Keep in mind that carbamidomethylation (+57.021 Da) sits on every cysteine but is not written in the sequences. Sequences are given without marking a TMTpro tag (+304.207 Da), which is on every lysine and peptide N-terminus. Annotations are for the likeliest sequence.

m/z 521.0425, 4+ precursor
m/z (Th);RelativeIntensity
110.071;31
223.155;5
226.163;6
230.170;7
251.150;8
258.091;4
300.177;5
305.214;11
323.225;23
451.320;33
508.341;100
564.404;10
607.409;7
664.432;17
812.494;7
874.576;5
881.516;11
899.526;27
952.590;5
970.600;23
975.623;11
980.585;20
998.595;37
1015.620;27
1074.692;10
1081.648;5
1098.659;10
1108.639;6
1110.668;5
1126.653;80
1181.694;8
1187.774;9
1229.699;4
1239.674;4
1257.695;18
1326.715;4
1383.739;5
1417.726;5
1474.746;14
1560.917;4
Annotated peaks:
y_2	508.341
b_8	1126.653
b_7	998.595
y_1	451.320
imm H	110.071
b_6	899.526
a_7	970.600
b_7-H2O	980.585
b_9	1257.695
y_4	664.432
b_11	1474.746
b_6-H2O	881.516
whole tag	305.214
a_8	1098.659
y_3	607.409
b_5	812.494
b_8-H2O	1108.639
y_1++	226.163
b_10	1417.726
a_9	1229.699
b_9-H2O	1239.674
Match: HLSLGSVQMCGVGK - 0.99
Elemental formula: C77[13C]14H155N21[15N]4O25S2
Precursor error: -0.5 ppm
Matched intensity: 74%
Organism: Rattus norvegicus
Residues whose order the peaks leave open: H1-G5

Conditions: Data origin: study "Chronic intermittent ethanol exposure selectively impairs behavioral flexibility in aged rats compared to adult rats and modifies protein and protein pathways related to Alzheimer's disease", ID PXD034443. The sample is from Rattus norvegicus. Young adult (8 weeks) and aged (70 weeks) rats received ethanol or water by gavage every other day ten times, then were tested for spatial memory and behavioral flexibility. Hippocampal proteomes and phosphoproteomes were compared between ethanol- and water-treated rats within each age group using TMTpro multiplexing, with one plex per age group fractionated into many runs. Conditions of this sample: material: hippocampus; time: young adult (8 weeks old at start); tmt mix: ethanol gavage and water gavage rats; fraction: 16. Proteins were cut into peptides with trypsin. Spectrometer: Q Exactive HF.